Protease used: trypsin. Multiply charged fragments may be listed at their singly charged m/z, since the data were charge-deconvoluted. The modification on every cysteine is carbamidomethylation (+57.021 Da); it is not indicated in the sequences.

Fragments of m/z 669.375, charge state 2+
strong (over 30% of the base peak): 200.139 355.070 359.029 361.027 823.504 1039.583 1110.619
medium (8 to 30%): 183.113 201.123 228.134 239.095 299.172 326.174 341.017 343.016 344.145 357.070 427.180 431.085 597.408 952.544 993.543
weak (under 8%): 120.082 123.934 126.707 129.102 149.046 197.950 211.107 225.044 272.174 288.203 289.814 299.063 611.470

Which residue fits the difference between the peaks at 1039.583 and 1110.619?
They sit 71.036 apart, and that matches alanine (A) (residue mass 71.037).

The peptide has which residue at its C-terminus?
Arginine, symbol R.

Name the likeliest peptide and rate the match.
NIASEPEVIIPR, probability 0.99

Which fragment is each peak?
272.174 is y2, 597.408 is y5, 823.504 is y7, 952.544 is y8, 1039.583 is y9, 1110.619 is y10, 228.134 is b2, 299.172 is b3, 211.107 is b2-NH3, 200.139 is a2, 326.174 is internal PEV

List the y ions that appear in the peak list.
y2, y5, y7, y8, y9 and y10.

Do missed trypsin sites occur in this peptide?
No, none.

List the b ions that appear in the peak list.
b2 and b3.

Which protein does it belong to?
Uncharacterized protein LOC113502899 isoform X1 (LOC113502899, A0A7E5WI57, Trichoplusia ni), residues 2582 to 2593.